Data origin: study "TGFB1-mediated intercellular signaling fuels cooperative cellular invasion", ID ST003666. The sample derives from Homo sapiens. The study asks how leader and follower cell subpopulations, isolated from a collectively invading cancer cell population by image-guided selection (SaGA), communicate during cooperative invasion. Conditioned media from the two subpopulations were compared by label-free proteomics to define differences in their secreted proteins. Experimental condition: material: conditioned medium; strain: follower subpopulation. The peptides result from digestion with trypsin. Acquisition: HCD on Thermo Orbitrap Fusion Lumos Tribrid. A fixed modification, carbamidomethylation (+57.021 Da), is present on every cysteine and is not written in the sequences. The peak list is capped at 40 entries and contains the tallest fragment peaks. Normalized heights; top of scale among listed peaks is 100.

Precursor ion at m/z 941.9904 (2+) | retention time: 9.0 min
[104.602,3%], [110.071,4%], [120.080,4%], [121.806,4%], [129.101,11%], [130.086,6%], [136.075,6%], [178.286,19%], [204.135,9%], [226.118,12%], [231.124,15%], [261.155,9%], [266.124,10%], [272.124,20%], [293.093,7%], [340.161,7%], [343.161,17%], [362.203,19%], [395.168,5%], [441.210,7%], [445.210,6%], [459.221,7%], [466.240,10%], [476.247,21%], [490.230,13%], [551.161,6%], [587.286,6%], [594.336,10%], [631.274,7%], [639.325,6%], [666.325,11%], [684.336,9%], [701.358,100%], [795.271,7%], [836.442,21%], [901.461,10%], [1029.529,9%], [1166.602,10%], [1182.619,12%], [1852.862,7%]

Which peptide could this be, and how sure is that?
GDVAFVKHQTVPQNTGGK - 99%

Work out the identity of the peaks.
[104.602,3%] unassigned, [110.071,4%] imm(H), [120.080,4%] imm(F), [121.806,4%] unassigned, [129.101,11%] y1-18, [130.086,6%] y1-17, [136.075,6%] unassigned, [178.286,19%] unassigned, [204.135,9%] y2, [226.118,12%] int(PQ), [231.124,15%] unassigned, [261.155,9%] y3, [266.124,10%] int(HQ), [272.124,20%] b3, [293.093,7%] unassigned, [340.161,7%] int(PQN), [343.161,17%] b4, [362.203,19%] y4, [395.168,5%] unassigned, [441.210,7%] int(PQNT), [445.210,6%] unassigned, [459.221,7%] y5-17, [466.240,10%] int(HQTV), [476.247,21%] y5, [490.230,13%] b5, [551.161,6%] unassigned, [587.286,6%] y6-17, [594.336,10%] unassigned, [631.274,7%] unassigned, [639.325,6%] y12-17^2, [666.325,11%] unassigned, [684.336,9%] y7-17, [701.358,100%] y7, [795.271,7%] unassigned, [836.442,21%] b8-18, [901.461,10%] y9, [1029.529,9%] y10, [1166.602,10%] y11, [1182.619,12%] b11, [1852.862,7%] unassigned

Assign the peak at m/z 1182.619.
Identity of m/z 1182.619: b11 - the first 11 residues (GDVAFVKHQTV), charge 1+.

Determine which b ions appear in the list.
b3, b4, b5 and b11.

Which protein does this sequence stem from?
Serotransferrin (TF, P02787), residues 547 to 564.